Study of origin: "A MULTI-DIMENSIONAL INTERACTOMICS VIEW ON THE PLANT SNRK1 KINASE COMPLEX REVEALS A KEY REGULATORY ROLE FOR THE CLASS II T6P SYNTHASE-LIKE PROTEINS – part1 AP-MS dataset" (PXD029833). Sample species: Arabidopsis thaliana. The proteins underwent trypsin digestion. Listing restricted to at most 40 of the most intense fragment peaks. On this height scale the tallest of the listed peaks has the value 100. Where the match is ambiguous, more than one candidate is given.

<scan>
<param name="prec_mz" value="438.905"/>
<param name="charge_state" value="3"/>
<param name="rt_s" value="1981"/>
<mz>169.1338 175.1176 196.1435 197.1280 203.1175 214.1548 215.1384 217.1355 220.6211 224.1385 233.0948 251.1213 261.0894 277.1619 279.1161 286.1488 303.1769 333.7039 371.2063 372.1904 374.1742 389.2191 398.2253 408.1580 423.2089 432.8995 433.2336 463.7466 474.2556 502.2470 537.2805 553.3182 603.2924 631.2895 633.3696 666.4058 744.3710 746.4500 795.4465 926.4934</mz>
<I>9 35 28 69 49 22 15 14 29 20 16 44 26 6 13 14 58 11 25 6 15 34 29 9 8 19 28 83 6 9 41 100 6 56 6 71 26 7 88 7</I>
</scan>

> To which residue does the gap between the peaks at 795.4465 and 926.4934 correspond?
Subtraction gives 131.0469, which matches the residue mass of methionine (M) (131.0405).

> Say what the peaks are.
y1	175.12
y2	303.18
y3 2+	220.62
y4	553.32
y4 2+	277.16
y5	666.41
y5 2+	333.70
y6	795.45
y6 2+	398.23
y7	926.49
y7 2+	463.75
y8 2+	537.28
b3	389.22
y2-NH3	286.15
y3-NH3	423.21
b2-H2O	224.14
b3-H2O	371.21
b3-NH3	372.19
b4-H2O	502.25
b5-H2O	631.29
b6-H2O	744.37
a2	214.15
precursor-H2O 3+	432.90
precursor-NH3 3+	433.23
ME-CO internal	233.09
FM-CO internal	251.12
ME internal	261.09
FM internal	279.12
MEL internal	374.17
FME internal	408.16

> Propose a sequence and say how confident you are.
* QLFMELLHQR: almost certain, 99%

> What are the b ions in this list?
b3.